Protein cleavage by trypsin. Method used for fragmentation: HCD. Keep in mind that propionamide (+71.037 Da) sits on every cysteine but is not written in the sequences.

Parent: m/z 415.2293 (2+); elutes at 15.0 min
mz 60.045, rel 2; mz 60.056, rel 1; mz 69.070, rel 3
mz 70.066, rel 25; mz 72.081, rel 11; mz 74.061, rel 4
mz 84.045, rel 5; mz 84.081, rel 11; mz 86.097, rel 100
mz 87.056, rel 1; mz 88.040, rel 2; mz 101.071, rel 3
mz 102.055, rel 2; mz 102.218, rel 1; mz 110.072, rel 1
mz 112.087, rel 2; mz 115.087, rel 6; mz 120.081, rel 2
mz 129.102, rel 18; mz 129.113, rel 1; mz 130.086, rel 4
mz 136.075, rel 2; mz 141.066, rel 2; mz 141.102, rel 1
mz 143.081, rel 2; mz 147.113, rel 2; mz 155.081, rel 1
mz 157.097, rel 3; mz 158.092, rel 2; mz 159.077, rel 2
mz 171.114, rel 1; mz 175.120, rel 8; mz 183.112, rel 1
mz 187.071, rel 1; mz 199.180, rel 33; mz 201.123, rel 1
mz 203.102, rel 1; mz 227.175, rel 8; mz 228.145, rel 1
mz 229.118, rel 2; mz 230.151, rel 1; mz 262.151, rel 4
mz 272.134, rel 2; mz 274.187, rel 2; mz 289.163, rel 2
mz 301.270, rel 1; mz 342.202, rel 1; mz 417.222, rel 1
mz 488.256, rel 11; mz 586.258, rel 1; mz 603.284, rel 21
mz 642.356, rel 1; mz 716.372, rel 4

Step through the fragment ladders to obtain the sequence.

Precursor (2+) at m/z 415.2293: neutral mass 828.444 Da.

Take water plus a proton (19.018) as the start and read the y series from the C-terminus:
y1 175.120: +156.102 = R
y2 289.163: +114.043 = N
y3 417.222: +128.059 = Q
y4 488.256: +71.034 = A
y5 603.284: +115.028 = D
y6 716.372: +113.088 = L/I
Taking the last y ion from MH+ leaves 113.08 = L/I

For the b series, read from the N-terminus and start from a proton (1.007):
b2 227.175: +226.168 = perhaps L/I + L/I
b3 342.202: +115.027 = D

matched_peptide = ILDAQNR; calculated_mass = 828.445 Da. The mass differences alone cannot distinguish L from I.

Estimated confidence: high, 99%
Fragment annotation: 86.097 is imm(L/I), 199.180 is a2, 603.284 is y5, 488.256 is y4, 175.120 is y1, 227.175 is b2, 84.045 is imm(Q-NH3), 716.372 is y6, 101.071 is imm(Q), 88.040 is imm(D), 272.134 is y2-NH3, 112.087 is imm(R-NH3), 158.092 is y1-NH3, 159.077 is DA-CO internal, 229.118 is LD internal, 289.163 is y2, 586.258 is y5-NH3, 201.123 is LD-CO internal, 342.202 is b3, 187.071 is DA internal, 417.222 is y3, 129.113 is imm(R), 87.056 is imm(N)